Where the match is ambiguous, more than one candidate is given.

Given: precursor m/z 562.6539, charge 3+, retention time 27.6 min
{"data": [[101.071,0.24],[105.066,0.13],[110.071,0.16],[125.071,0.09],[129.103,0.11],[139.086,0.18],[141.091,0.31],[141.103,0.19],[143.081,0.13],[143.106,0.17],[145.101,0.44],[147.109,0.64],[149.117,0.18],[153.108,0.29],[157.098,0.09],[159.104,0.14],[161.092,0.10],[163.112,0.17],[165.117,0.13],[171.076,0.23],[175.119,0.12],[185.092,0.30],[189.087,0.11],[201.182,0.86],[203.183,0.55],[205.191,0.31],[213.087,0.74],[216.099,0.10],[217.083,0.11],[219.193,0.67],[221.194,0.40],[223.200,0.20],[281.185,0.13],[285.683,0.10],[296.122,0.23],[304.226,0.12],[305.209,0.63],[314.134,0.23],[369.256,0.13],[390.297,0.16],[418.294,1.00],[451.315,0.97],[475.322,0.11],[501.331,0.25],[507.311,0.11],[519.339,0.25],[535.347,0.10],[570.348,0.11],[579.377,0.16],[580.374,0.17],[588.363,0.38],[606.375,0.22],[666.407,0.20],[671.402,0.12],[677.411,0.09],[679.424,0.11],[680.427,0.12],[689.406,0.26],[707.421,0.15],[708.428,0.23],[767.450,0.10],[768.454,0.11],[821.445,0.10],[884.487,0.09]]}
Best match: [+304.2054]-LTSTPDTSQK[+304.2054] [high]
Molecular formula: C58[13C]14H124N18[15N]2O25 | Calculated mass: 1684.9457 Da | Precursor mass error: -3.4 ppm | Matched intensity: 35% | Bonds covered: 8 of 9 | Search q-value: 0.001 | Neutral mass: 1684.940 Da
Assigned peaks: 101.07 (imm Q) | 296.12 (internal TPD-H2O) | 305.21 (cleaved tag) | 314.13 (internal TPD) | 390.30 (a1) | 418.29 (b1) | 451.32 (y1) | 501.33 (b2-H2O) | 519.34 (b2) | 579.38 (y2) | 588.36 (b3-H2O) | 606.38 (b3) | 666.41 (y3) | 679.42 (a4) | 689.41 (b4-H2O) | 707.42 (b4) | 767.45 (y4)

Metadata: Sample from Capra hircus. Sample conditions: strain: Anhui white goat; material: ovary; itraq mix: prepubertal and pubertal ovaries. The peptides result from digestion with trypsin. MS instrument: Q Exactive HF.